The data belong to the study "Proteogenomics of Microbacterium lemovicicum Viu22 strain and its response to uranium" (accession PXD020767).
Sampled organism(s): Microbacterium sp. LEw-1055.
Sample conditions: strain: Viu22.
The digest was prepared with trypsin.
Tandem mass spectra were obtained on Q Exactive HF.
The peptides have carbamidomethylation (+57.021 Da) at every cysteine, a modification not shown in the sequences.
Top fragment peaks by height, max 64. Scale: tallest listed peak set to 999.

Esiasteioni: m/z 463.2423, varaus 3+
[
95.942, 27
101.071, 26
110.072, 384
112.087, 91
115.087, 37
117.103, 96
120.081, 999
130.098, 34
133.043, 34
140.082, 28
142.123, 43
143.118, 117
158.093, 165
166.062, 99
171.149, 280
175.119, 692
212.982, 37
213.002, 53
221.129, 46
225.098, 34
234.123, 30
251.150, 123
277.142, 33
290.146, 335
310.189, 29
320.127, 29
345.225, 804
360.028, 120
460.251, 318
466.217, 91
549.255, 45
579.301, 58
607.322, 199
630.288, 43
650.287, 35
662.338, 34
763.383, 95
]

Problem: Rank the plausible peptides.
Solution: LHRGDTTFDGLR - almost certain

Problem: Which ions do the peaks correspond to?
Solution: y1 (175.119); y3 (345.225); y4 (460.251); y5 (607.322); b2 (251.150); b5 (579.301); y1-NH3 (158.093); b6-H2O (662.338); b7-H2O (763.383); internal-HRGD (466.217); H immonium (110.072); R-NH3 immonium (112.087); F immonium (120.081)